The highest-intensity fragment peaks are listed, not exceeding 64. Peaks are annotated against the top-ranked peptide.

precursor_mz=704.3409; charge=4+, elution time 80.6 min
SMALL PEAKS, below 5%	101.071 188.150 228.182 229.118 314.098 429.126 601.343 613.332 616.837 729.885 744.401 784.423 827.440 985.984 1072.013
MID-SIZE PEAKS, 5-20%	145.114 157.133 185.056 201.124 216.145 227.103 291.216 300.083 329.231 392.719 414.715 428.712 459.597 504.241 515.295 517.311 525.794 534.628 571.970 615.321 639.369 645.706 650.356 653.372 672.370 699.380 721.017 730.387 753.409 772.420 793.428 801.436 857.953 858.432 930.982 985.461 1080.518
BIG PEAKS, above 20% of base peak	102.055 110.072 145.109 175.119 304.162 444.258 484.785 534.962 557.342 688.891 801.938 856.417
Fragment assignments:
Q immonium 101.071
E immonium 102.055
whole tag 145.109
y1 175.119
a1 188.150
int LD-CO 201.124
b1 216.145
int EP 227.103
int LD 229.118
y2 304.162
b2 329.231
b3 444.258
y9(3+) 459.597
y4 504.241
y11(3+) 534.962
b4 557.342
int AK[+144.1021]EQ 601.343
y8(2+) 653.372
b5 672.370
y9(2+) 688.891
int PEAK[+144.1021]E 699.380
y10-H2O(2+) 744.401
y10(2+) 753.409
y11-NH3(2+) 793.428
y11(2+) 801.938
int PEAK[+144.1021]EQ 827.440
b7-H3PO4 856.417
y12-NH3(2+) 857.953
y13(2+) 930.982
b8-H3PO4 985.461
y16-H3PO4(2+) 1080.518
Potential peptides:
- [+144.1021]-ALDIDS[+79.9663]DEEPEAK[+144.1021]EQK[+144.1021]AEER: very strong, 99%
Mods: an iTRAQ 4-plex tag on the N-terminus, phosphorylation on S6, an iTRAQ 4-plex tag on K13 and an iTRAQ 4-plex tag on K16
Precursor mass error: +0.4 ppm
Explained intensity: 68%
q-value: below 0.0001
Taxon: Mus musculus

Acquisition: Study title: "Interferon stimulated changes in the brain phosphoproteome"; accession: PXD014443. Species sampled: Mus musculus. Conditions of this sample: material: primary astrocytes; extract: singly phosphorylated peptides; fraction: 2. Cleavage enzyme: trypsin. Run on Q Exactive.